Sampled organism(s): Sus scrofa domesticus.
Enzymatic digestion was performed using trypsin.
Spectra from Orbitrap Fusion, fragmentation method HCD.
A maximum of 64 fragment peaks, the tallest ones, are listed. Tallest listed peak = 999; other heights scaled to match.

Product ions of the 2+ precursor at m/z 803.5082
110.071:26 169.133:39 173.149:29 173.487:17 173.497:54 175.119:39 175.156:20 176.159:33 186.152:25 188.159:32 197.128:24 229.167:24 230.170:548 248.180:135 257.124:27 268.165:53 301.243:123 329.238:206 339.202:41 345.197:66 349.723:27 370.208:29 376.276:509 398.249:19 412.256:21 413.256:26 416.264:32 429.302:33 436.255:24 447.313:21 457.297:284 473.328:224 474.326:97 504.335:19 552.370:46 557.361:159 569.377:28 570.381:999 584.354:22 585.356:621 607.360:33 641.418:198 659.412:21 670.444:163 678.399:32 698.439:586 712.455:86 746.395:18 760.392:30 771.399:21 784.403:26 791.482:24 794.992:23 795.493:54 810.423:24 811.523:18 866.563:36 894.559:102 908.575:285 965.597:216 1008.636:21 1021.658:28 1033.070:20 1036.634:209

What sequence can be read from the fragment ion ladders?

The neutral mass calculated from the precursor m/z 803.5082 and charge 2+ is 1605.002 Da.

Starting from water plus a proton (19.018), the y series reads from the C-terminus:
y1 376.276: +357.258 = K(+229.16)
y2 473.328: +97.052 = P
y3 570.381: +97.053 = P
y4 641.418: +71.037 = A
y5 712.455: +71.037 = A
y6 811.523: +99.068 = V
y7 908.575: +97.052 = P
y8 1021.658: +113.083 = L/I
The whole peptide (MH+) lies 584.35 above the last y ion, matching an unassigned stretch

b ladder from the N-terminus, baseline proton = 1.007:
b1 329.238: +328.231 = V with the terminal +229.16
b2 457.297: +128.059 = Q
b3 585.356: +128.059 = Q
b4 698.439: +113.083 = L/I
b5 795.493: +97.054 = P
b6 894.559: +99.066 = V
b7 965.597: +71.038 = A
b8 1036.634: +71.037 = A
Last b ion to whole peptide (MH+, less water): 551.36 = an unassigned stretch

This spectrum was matched to [TMT6plex]-VQQLPVAAPPK[TMT6plex], which has a computed mass of 1605.002 Da. Telling L from I takes more than these masses.

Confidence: 0.99
Peak annotations: 169.133 = int PV-CO | 197.128 = int PV | 230.170 = tag ion | 257.124 = int QQ | 268.165 = int PVA | 301.243 = a1 | 329.238 = b1 | 339.202 = int QLP | 370.208 = int QQL | 376.276 = y1 | 429.302 = a2 | 436.255 = int PVAAP | 457.297 = b2 | 473.328 = y2 | 552.370 = y3-H2O | 557.361 = a3 | 570.381 = y3 | 585.356 = b3 | 641.418 = y4 | 670.444 = a4 | 698.439 = b4 | 712.455 = y5 | 794.992 = precursor-NH3++ | 795.493 = b5 | 811.523 = y6 | 866.563 = a6 | 894.559 = b6 | 908.575 = y7 | 965.597 = b7 | 1008.636 = a8 | 1021.658 = y8 | 1036.634 = b8